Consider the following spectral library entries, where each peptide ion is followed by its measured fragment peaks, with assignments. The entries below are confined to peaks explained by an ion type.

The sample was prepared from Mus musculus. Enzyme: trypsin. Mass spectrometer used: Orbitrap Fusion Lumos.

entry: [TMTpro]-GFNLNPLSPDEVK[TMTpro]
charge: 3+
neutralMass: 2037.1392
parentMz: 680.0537
m/z RA ion
120.080 97 immonium F
183.112 42 int. LS-H2O
183.149 220 int. PL-CO
185.092 59 int. SP
201.123 100 int. LS
211.144 130 int. PL
213.087 134 int. PD
228.134 60 int. NL
229.118 45 int. EV
280.165 46 int. PLS-H2O
298.176 177 int. PLS
300.118 42 int. SPD
305.214 134 cleaved tag
342.129 153 int. PDE
362.235 160 b1
429.161 64 int. SPDE
446.258 55 y5++
451.319 733 y1
509.303 214 b2
550.387 246 y2
623.346 746 b3
661.421 52 y3-H2O
708.435 134 a4
736.430 385 b4
794.457 183 y4
822.478 117 a5
833.449 58 b5-NH3
850.472 999 b5
891.508 499 y5
947.525 107 b6
978.539 189 y6
$$$$
Match probability: 99%

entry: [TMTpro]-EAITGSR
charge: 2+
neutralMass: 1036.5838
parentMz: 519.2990
m/z RA ion
112.087 166 immonium R-NH3
158.092 450 y1-NH3
175.119 999 y1
228.098 68 int. TGS-H2O
245.124 257 y2-NH3
246.108 69 int. TGS
262.150 209 y2
302.146 185 y3-NH3
305.214 482 cleaved tag
319.172 162 y3
403.193 277 y4-NH3
406.262 104 a1
420.220 164 y4
434.259 542 b1
477.299 84 a2
505.294 623 b2
516.277 76 y5-NH3
533.304 122 y5
590.383 86 a3
604.341 609 y6
618.378 258 b3
776.447 75 b5
$$$$
Match probability: 99%

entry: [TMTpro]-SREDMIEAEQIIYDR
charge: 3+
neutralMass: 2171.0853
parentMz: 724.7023
m/z RA ion
136.075 348 immonium Y
158.092 146 y1-NH3
175.119 999 y1
201.087 139 int. EA
242.149 68 int. QI
258.108 107 int. EQ
273.119 112 y2-NH3
290.145 77 y2
305.214 276 cleaved tag
329.146 106 int. AEQ
436.182 135 y3-NH3
453.209 238 y3
462.232 125 b5++
518.773 61 b6++
566.293 238 y4
618.815 133 b8++
679.377 205 y5
775.390 406 b4-NH3
790.410 75 y6-NH3
792.416 635 b4
807.438 193 y6
906.432 115 b5-NH3
936.478 158 y7
1007.514 343 y8
1019.521 68 b6-NH3
1136.561 410 y9
1165.584 352 b7
1249.645 215 y10
1365.663 480 b9
1380.685 521 y11
1493.723 557 b10
1495.710 72 y12
1624.757 97 y13
$$$$
Match probability: 99%

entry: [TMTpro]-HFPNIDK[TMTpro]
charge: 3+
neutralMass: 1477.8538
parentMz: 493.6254
m/z RA ion
110.071 191 immonium H
120.081 368 immonium F
184.108 75 int. PN-CO
212.103 248 int. PN
221.640 113 b1++
305.214 260 cleaved tag
400.722 70 b4++
414.278 331 a1
442.273 999 b1
451.320 356 y1
561.347 275 a2
566.346 408 y2
589.341 482 b2
679.431 137 y3
776.446 39 y4-NH3
793.473 107 y4
890.526 64 y5
$$$$
Match probability: 99%

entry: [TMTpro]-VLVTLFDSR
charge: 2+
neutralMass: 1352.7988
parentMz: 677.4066
m/z RA ion
120.080 242 immonium F
158.092 73 y1-NH3
175.119 194 y1
245.124 64 y2-NH3
262.151 999 y2
305.214 355 cleaved tag
376.287 131 a1
377.180 53 y3
404.282 253 b1
517.366 196 b2
616.435 113 b3
699.471 63 b4-H2O
717.482 138 b4
738.377 49 y6
830.567 46 b5
837.446 56 y7
950.529 92 y8
1092.661 70 b7
1353.811 572 prec
$$$$
Match probability: 99%

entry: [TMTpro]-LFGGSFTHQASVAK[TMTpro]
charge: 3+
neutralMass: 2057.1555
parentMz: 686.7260
m/z RA ion
110.071 999 immonium H
120.080 504 immonium F
239.113 119 int. TH
266.124 122 int. HQ
305.214 472 cleaved tag
367.172 64 int. THQ
390.303 241 a1
418.298 650 b1
451.319 940 y1
522.356 452 y2
565.366 186 b2
621.423 190 y3
622.386 67 b3
679.409 200 b4
708.456 304 y4
738.445 83 a5
748.430 173 b5-H2O
766.440 512 b5
779.494 299 y5
885.512 143 a6
895.496 102 b6-H2O
907.549 140 y6
913.508 378 b6
986.561 171 a7
996.545 195 b7-H2O
1014.555 452 b7
1133.606 68 b8-H2O
1251.680 74 a9
1279.674 227 b9
1419.731 145 b11-H2O
$$$$
Match probability: 99%